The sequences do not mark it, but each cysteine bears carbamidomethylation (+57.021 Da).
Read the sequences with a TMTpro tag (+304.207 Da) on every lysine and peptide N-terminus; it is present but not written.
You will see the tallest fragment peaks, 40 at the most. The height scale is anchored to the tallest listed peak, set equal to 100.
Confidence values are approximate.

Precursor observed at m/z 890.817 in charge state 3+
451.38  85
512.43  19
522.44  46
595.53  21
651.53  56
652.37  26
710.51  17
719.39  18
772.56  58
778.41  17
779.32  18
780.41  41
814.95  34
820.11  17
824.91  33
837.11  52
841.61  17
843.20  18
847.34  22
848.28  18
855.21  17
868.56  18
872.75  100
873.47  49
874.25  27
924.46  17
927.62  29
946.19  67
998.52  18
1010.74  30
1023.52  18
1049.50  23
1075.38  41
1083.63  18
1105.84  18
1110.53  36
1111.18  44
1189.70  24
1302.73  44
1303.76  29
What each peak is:
451.38 → y1 +K
522.44 → y2 +A
651.53 → y3 +E
780.41 → y4 +E
927.62 → y5 +F
998.52 → y6 +A
1189.70 → b8
595.53 → b8++
1302.73 → b9 +I
772.56 → b11++ +QL
837.11 → b12++ +E
872.75 → b13++ +A
946.19 → b14++ +F
1010.74 → b15++ +E
1075.38 → b16++ +E
1110.53 → b17++ +A
652.37 → y3 13C
1303.76 → b9 13C
Shortlist:
1. DLEDADLLIQLEAFEEAK | very strong, 99%
Monoisotopic mass: 2669.4297 Da
Intensity explained: 62%
Source protein: Inverted formin-2 (INF2, Q27J81)
Position in protein: 235-252
Organism: Homo sapiens
Stretches of unproven order: D1-L8, Q10-L11

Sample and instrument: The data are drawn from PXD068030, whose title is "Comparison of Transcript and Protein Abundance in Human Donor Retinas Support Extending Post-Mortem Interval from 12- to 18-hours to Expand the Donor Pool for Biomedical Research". The sample is from Homo sapiens. Experimental condition: material: retina (macular punch inferior to fovea); mixed in multiplex: post-mortem interval 12 h and 18 h, 7 donors; fraction: high pH fraction 22% acetonitrile. The protease here was trypsin. Fragmentation: CID; instrument: Orbitrap Eclipse. Fragment tolerance: 0.5 m/z.